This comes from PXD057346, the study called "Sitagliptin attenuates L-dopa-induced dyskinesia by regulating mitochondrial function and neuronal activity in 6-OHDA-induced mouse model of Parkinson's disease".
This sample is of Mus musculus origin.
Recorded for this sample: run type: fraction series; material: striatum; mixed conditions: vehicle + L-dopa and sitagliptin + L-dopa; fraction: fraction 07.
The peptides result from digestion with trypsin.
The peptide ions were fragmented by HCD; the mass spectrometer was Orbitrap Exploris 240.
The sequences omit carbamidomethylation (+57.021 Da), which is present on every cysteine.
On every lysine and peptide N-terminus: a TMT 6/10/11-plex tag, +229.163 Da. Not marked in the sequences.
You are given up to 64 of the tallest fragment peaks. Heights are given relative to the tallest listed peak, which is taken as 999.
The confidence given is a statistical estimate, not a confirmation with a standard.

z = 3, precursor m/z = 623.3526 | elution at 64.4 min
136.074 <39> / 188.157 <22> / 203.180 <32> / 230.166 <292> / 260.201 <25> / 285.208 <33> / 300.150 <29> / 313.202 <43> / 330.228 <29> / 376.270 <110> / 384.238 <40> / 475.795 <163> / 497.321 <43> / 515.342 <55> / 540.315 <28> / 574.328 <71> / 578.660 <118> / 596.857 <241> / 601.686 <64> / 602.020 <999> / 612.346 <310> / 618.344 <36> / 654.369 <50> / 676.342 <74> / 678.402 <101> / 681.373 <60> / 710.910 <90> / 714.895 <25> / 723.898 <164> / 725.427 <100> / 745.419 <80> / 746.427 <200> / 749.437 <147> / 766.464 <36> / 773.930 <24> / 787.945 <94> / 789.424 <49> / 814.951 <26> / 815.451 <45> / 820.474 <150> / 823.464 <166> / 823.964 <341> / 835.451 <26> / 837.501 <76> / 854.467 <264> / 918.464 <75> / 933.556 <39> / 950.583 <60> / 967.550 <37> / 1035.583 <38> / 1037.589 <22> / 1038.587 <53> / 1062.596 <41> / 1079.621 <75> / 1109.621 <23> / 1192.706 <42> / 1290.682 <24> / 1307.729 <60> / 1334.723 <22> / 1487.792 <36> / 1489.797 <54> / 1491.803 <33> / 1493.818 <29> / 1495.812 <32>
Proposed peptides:
#1 M(ox)ALDIEIAAYRK | 99%
Mods: oxidation on M1 | Chemical formula: C78[13C]8H144N18[15N]2O23S | Mass error: -15.1 ppm | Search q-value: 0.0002 | Precursor neutral mass: 1867.036 Da
Assigned peaks: 376.27 -> y1, 766.46 -> y4, 837.50 -> y5, 950.58 -> y6, 475.80 -> y6++, 1079.62 -> y7, 540.32 -> y7++, 1192.71 -> y8, 596.86 -> y8++, 1307.73 -> y9, 654.37 -> y9++, 710.91 -> y10++, 746.43 -> y11++, 676.34 -> b4, 789.42 -> b5, 918.46 -> b6, 515.34 -> y2-NH3, 678.40 -> y3-NH3, 749.44 -> y4-NH3, 820.47 -> y5-NH3, 933.56 -> y6-NH3, 1062.60 -> y7-NH3, 384.24 -> b2-CH4SO, 497.32 -> b3-CH4SO, 612.35 -> b4-CH4SO, 725.43 -> b5-CH4SO, 854.47 -> b6-CH4SO, 967.55 -> b7-CH4SO, 1038.59 -> b8-CH4SO, 1109.62 -> b9-CH4SO, 602.02 -> precursor-CH4SO+++, 300.15 -> internal-ALD, 136.07 -> imm(Y), 230.17 -> cleaved tag